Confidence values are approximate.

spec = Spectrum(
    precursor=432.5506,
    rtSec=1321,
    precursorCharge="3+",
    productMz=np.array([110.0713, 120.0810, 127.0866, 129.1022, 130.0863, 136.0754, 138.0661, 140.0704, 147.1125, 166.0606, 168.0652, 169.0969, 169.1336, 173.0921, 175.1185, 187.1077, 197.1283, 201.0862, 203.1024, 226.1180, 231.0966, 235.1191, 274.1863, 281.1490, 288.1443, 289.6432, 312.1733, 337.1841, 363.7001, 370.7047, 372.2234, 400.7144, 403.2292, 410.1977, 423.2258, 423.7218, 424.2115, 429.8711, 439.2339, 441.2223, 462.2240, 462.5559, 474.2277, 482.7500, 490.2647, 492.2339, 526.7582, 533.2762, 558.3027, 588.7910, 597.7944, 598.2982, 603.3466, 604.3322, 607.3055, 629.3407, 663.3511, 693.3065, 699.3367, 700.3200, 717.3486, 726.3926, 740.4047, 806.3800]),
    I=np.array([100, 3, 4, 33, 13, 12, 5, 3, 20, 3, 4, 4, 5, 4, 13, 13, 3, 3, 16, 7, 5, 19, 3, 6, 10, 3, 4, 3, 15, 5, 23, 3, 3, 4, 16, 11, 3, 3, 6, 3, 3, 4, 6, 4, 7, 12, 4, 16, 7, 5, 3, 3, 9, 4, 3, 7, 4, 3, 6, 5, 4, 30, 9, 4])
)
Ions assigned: 110.07 imm H, 175.12 y1, 203.10 a2, 231.10 b2, 370.70 y6 2+, 403.23 y3, 439.23 y7 2+, 482.75 y8 2+, 490.26 y4, 533.28 y9 2+, 588.79 y10-H2O 2+, 597.79 y10 2+, 598.30 y10 2+ isotope, 603.35 y5, 740.40 y6, 806.38 b7
Putative IDs:
#1 TETSHHLSLDR (99%)
Modified residues: none; Formula: C53H86N18O20; Calculated mass: 1294.6266 Da; Intensity explained: 36%; Bond coverage: 9 of 10; Measured neutral mass: 1294.630 Da
Likely interfering peptide: HPAWPQK (2+, m/z 432.23): 147.11 y1, 235.12 b2, 372.22 y3, 492.23 b4, 558.30 y4, 629.34 y5, 717.35 b6, 726.39 y6

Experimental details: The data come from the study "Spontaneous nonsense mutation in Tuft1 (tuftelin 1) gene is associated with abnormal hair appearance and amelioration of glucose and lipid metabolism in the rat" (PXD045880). The sample derives from Rattus norvegicus. Liver powder solubilised in 1% SDS, reduced with TCEP, alkylated with MMTS, SP4 cleanup, Lys-C/trypsin digestion, C18 desalting; 50 cm C18 nanoLC, 120 min gradient, Orbitrap Exploris 480 DDA with FAIMS (-40/-60 V). Recorded for this sample: strain: BXH6 recombinant inbred; material: liver; genotype: wild type. The proteins had been digested by trypsin. The instrument in this experiment was Orbitrap Exploris 480; ions were fragmented by HCD.